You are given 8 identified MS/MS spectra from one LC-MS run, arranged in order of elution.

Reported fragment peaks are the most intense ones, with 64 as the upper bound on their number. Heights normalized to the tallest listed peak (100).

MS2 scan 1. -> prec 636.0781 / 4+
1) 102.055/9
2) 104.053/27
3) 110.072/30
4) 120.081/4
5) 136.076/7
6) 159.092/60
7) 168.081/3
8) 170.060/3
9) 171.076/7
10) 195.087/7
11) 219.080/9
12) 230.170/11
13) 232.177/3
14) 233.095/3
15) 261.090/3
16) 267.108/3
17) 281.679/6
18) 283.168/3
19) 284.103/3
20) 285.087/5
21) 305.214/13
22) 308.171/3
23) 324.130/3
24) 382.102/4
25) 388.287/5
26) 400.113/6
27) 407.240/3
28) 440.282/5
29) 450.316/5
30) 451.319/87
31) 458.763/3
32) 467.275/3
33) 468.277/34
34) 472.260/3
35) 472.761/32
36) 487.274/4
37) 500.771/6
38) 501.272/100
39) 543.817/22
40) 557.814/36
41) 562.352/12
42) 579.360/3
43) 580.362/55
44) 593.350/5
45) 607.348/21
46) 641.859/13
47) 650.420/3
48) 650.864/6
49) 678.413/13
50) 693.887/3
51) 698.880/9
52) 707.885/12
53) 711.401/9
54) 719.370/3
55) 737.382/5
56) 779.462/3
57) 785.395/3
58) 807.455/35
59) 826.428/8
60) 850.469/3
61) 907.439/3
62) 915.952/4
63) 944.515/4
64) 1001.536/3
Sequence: (tmtpro)-YPIEHGIVSNWDDMEK(tmtpro) (prob. 99%)
Measured neutral mass: 2540.283 Da
Order not fixed by the main ion series: P2-I3, W11-D12
Annotated peaks:
102.06,imm(E)
104.05,imm(M)
110.07,imm(H)
136.08,imm(Y)
159.09,imm(W)
195.09,internal HG
233.10,internal ME-CO
261.09,internal ME
267.11,internal EH
281.68,y2-H2O²⁺
305.21,tag ion
308.17,internal HGI
324.13,internal EHG
407.24,internal HGIV
440.28,a1
451.32,y1
468.28,b1
472.76,b5²⁺
501.27,b6²⁺
557.81,b7²⁺
562.35,y2-H2O
580.36,y2
607.35,b8²⁺
641.86,b9-H2O²⁺
650.42,a3
650.86,b9²⁺
678.41,b3
698.88,b10-H2O²⁺
707.89,b10²⁺
711.40,y3
779.46,a4
807.46,b4
826.43,y4
907.44,b13-NH3²⁺
915.95,b13²⁺
944.52,b5
1001.54,b6

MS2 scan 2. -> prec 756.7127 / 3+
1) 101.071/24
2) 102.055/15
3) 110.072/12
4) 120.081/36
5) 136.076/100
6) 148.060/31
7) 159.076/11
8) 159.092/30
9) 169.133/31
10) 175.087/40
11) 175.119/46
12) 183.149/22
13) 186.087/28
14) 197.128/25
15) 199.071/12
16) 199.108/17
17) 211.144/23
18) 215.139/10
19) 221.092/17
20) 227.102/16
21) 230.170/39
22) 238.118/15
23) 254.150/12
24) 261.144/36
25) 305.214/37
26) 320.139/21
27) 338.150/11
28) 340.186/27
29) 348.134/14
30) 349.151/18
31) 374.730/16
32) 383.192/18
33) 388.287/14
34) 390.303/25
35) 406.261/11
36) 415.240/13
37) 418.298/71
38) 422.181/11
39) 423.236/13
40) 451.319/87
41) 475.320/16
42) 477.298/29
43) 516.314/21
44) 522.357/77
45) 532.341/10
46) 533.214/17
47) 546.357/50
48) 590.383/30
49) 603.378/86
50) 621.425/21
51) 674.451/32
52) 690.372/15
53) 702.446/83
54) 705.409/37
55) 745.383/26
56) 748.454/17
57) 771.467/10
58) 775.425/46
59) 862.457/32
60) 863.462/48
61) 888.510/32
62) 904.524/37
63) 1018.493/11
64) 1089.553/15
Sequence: (tmtpro)-TAIDTGC(cam)GVASWGGDLLDR (prob. 99%)
Measured neutral mass: 2267.116 Da
Order not fixed by the main ion series: T5-A10, S11-W12, G13-D15, L16-D18
Annotated peaks:
159.09,imm(W)
175.12,y1
305.21,tag ion
406.26,b1
477.30,b2
516.31,y4
590.38,b3
705.41,b4
745.38,y7
1018.49,y9

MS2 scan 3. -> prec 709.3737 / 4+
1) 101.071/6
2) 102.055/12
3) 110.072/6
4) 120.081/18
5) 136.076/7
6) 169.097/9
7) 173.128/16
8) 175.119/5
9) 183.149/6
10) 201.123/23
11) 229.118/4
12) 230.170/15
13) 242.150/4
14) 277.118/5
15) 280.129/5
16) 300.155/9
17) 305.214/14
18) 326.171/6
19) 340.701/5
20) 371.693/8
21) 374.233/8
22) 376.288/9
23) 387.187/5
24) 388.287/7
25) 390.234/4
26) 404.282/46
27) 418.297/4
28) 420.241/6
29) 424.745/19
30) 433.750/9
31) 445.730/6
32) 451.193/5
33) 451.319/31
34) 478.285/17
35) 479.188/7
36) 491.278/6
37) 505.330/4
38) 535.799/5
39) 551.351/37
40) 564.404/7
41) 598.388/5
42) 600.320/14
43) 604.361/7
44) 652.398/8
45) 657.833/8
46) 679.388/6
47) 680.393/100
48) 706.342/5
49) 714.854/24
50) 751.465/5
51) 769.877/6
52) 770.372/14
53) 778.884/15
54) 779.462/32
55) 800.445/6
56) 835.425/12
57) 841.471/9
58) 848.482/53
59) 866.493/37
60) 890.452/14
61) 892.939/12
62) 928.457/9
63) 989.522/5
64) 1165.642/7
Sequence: (tmtpro)-VFEVSLADLQNDEDNAYRK(tmtpro) (prob. 99%)
Measured neutral mass: 2833.466 Da
Order not fixed by the main ion series: N15-R18
Annotated peaks:
101.07,imm(Q)
102.06,imm(E)
120.08,imm(F)
136.08,imm(Y)
173.13,internal SL-CO
201.12,internal SL
229.12,internal EV
242.15,internal LQ
277.12,internal FE
300.16,internal LAD
305.21,tag ion
376.29,a1
387.19,internal SLAD
404.28,b1
451.32,y1
478.29,y5²⁺
535.80,y6²⁺
551.35,b2
600.32,y7²⁺
652.40,a3
657.83,y8²⁺
680.39,b3
706.34,y9-NH3²⁺
714.85,y9²⁺
751.47,a4
769.88,y10-H2O²⁺
770.37,y10-NH3²⁺
778.88,y10²⁺
779.46,b4
835.43,y11²⁺
848.48,b5-H2O
866.49,b5
892.94,y12²⁺
928.46,y13²⁺
1165.64,b8

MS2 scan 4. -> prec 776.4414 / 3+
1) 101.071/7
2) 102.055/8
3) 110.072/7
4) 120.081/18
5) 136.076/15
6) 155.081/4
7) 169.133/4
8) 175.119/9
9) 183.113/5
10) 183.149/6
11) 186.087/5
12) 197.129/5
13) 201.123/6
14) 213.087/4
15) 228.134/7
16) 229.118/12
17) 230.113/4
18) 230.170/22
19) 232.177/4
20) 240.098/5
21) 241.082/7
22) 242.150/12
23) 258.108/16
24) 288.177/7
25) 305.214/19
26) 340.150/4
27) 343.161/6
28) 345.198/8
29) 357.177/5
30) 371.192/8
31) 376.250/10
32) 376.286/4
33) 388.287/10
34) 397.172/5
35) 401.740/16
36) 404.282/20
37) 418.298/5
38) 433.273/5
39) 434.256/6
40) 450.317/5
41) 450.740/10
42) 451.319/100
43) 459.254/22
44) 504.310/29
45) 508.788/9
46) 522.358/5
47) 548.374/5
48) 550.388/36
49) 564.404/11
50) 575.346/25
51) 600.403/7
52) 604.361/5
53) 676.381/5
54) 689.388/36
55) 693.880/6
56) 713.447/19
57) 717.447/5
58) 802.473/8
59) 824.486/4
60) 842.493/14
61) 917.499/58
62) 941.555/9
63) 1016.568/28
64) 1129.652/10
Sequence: (tmtpro)-AGAANLDVIQEVEYVK(tmtpro) (prob. 99%)
Measured neutral mass: 2326.302 Da
Order not fixed by the main ion series: Q10-E11
Annotated peaks:
101.07,imm(Q)
102.06,imm(E)
136.08,imm(Y)
186.09,internal AN
201.12,internal LD-CO
228.13,internal NL
229.12,internal LD
230.11,internal QE-CO
240.10,internal QE-H2O
242.15,internal IQ
258.11,internal QE
305.21,tag ion
343.16,internal NLD
357.18,internal QEV
371.19,internal IQE
376.25,b1
433.27,b2
451.32,y1
504.31,b3
550.39,y2
575.35,b4
689.39,b5
713.45,y3
802.47,b6
824.49,y4-H2O
842.49,y4
917.50,b7
941.56,y5
1016.57,b8
1129.65,b9

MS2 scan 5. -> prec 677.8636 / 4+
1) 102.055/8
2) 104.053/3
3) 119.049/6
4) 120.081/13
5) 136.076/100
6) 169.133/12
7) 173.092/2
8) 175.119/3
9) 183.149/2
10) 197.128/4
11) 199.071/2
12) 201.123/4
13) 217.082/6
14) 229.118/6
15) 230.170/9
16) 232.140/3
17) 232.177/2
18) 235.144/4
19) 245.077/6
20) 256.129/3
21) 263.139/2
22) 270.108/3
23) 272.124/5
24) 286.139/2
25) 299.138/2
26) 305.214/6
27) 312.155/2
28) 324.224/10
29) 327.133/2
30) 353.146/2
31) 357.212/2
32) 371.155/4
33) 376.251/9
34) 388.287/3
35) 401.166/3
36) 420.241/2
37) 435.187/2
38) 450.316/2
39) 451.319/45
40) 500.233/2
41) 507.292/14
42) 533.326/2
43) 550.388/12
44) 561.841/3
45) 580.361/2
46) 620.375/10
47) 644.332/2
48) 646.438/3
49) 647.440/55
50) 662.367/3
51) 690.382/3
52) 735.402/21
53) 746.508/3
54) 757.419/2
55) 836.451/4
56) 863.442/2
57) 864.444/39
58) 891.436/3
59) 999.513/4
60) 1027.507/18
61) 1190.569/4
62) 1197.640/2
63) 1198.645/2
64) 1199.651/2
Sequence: (tmtpro)-AMLDEYYVGDIDTATVPVK(tmtpro) (prob. 99%)
Measured neutral mass: 2707.425 Da
Order not fixed by the main ion series: V8-T15
Annotated peaks:
102.06,imm(E)
104.05,imm(M)
136.08,imm(Y)
169.13,internal VP-CO
173.09,internal TA
197.13,internal VP
199.07,internal DT-H2O
201.12,internal TV
217.08,internal DT
229.12,internal LD
235.14,internal YV-CO
245.08,internal DE
263.14,internal YV
272.12,internal VGD
286.14,internal GDI
299.14,internal YY-CO
305.21,tag ion
324.22,y3²⁺
327.13,internal YY
376.25,b1
401.17,internal GDID
435.19,internal YVGD
451.32,y1
507.29,b2
550.39,y2
620.38,b3
647.44,y3
735.40,b4
746.51,y4
836.45,a5
864.44,b5
999.51,a6
1027.51,b6
1190.57,b7

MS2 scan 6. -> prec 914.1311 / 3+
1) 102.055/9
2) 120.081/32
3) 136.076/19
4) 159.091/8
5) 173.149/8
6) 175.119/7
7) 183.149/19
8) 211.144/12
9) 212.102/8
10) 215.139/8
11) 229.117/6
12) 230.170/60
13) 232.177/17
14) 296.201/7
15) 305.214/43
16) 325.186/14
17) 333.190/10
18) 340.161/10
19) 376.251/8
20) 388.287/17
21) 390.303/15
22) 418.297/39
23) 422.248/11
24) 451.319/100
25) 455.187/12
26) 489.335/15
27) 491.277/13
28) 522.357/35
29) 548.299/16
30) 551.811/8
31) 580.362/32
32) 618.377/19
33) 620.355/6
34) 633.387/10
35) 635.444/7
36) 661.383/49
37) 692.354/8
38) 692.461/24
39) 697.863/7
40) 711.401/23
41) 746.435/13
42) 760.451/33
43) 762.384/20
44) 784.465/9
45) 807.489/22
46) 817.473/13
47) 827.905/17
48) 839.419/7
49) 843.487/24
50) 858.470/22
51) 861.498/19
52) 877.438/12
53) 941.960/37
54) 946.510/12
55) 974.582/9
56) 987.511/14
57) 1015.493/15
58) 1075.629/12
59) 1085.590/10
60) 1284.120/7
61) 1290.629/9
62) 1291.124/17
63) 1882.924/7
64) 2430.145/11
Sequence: (tmtpro)-LAEQAERYEEMVEFMEK(tmtpro) (prob. 99%)
Measured neutral mass: 2739.371 Da
Order not fixed by the main ion series: Y8-E9
Annotated peaks:
102.06,imm(E)
120.08,imm(F)
136.08,imm(Y)
229.12,internal VE
305.21,tag ion
390.30,a1
418.30,b1
451.32,y1
489.34,b2
551.81,b7²⁺
580.36,y2
618.38,b3
697.86,b9²⁺
711.40,y3
746.44,b4
762.38,b10²⁺
817.47,b5
827.91,b11²⁺
858.47,y4
877.44,b12²⁺
941.96,b13²⁺
946.51,b6
987.51,y5
1015.49,b14²⁺
1085.59,b7-NH3
1882.92,b13

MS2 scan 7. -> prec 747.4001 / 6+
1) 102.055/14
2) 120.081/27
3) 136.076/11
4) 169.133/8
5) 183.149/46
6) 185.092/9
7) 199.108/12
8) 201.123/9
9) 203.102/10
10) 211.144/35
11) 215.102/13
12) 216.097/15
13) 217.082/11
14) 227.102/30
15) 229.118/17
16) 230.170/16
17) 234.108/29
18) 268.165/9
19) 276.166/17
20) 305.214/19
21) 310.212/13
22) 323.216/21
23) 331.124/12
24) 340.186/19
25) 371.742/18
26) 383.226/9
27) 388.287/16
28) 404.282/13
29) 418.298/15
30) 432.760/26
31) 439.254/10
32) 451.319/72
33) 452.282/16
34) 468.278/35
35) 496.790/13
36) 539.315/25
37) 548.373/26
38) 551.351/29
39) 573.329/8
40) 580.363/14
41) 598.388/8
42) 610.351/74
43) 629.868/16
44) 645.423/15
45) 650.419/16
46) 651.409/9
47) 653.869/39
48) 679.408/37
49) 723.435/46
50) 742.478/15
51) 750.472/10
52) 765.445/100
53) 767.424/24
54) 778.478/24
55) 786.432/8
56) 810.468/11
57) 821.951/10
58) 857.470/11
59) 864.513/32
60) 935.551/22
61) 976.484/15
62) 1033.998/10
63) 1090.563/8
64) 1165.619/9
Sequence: (tmtpro)-YAAISQDSGLVPIVEPEILLDGEHDIDRTYDVAEK(tmtpro) (prob. 90%)
Measured neutral mass: 4478.357 Da
Order not fixed by the main ion series: Q6-L20, G22-D31, V32-A33
Annotated peaks:
102.06,imm(E)
136.08,imm(Y)
305.21,tag ion
310.21,internal LVP
331.12,internal SQD
340.19,internal PEI
439.25,internal PIVE
451.32,y1
468.28,b1
539.32,b2
580.36,y2
610.35,b3
723.44,b4
750.47,y4
810.47,b5
976.48,y14²⁺
1034.00,y15²⁺

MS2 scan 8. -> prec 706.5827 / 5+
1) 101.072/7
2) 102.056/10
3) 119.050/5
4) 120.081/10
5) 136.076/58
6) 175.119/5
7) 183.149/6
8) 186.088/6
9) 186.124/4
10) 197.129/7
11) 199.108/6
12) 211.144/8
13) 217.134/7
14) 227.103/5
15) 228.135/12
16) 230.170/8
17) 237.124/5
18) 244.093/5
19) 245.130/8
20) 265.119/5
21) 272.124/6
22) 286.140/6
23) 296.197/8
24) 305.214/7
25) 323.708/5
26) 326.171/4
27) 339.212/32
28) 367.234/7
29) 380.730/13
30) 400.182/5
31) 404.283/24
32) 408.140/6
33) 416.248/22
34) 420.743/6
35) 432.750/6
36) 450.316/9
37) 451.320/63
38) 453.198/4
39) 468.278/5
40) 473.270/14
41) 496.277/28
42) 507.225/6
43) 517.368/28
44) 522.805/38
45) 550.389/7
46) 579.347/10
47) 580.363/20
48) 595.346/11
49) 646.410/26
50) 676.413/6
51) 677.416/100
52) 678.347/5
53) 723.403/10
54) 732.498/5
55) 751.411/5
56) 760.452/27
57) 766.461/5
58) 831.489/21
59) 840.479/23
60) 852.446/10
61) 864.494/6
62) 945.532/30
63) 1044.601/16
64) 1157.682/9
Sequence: (tmtpro)-VIENANVIMATYEDPLLGDVQVYPEK(tmtpro) (prob. 90%)
Measured neutral mass: 3527.877 Da
Order not fixed by the main ion series: M9-V22
Annotated peaks:
101.07,imm(Q)
102.06,imm(E)
136.08,imm(Y)
183.15,internal PL-CO
186.09,internal NA
199.11,internal PE-CO
211.14,internal PL
227.10,internal PE
228.14,internal VQ
237.12,internal TY-CO
244.09,internal EN
245.13,internal IM
265.12,internal TY
272.12,internal GDV
286.14,internal LGD
305.21,tag ion
326.17,internal DPL
339.21,y3²⁺
400.18,internal GDVQ
404.28,b1
408.14,internal YED
420.74,y4²⁺
451.32,y1
496.28,internal PLLGD
517.37,b2
580.36,y2
595.35,internal PLLGDV
646.41,b3
677.42,y3
760.45,b4
831.49,b5
840.48,y4
945.53,b6
1044.60,b7
1157.68,b8

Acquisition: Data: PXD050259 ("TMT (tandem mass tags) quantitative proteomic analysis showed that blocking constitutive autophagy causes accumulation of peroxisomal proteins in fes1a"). Organism of origin: Arabidopsis thaliana. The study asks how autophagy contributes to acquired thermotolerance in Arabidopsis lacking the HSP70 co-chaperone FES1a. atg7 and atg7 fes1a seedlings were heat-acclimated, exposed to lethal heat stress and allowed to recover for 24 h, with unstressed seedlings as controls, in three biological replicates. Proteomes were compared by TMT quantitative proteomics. Digestion protease: trypsin. Fragmentation: HCD; instrument: Q Exactive HF.